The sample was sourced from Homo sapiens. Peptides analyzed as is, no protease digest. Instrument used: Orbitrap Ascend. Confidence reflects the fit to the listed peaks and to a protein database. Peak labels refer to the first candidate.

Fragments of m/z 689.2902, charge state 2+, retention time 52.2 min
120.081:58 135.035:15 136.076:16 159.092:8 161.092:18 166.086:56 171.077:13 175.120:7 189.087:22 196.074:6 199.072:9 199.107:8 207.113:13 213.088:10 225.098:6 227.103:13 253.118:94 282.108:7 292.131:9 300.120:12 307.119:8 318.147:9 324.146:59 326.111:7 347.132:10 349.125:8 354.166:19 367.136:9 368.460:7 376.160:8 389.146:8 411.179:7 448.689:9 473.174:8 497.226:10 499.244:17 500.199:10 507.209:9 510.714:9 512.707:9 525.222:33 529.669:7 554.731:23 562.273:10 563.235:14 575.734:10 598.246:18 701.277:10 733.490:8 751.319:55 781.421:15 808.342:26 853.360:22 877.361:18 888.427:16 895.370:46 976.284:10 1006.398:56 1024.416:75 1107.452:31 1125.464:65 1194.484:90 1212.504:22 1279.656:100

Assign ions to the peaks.
y1: 166.086
y2: 253.118
y3: 354.166
y8: 853.360
b2: 324.146
b3: 411.179
b4: 525.222
b6: 751.319
b6(2+): 376.160
b7: 808.342
b8: 895.370
b9: 1024.416
b9(2+): 512.707
b10: 1125.464
b10(2+): 563.235
b11: 1212.504
b4-H2O: 507.209
b8-H2O: 877.361
b9-H2O: 1006.398
b10-H2O: 1107.452
b11-H2O: 1194.484
a4: 497.226
internal TS-CO: 161.092
internal TS-H2O: 171.077
internal TS: 189.087
internal PE-CO: 199.107
internal HS: 225.098
internal PE: 227.103
internal PEGSE: 500.199
imm(F): 120.081
imm(W): 159.092

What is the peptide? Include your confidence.
WHSNPEGSETSF (0.99)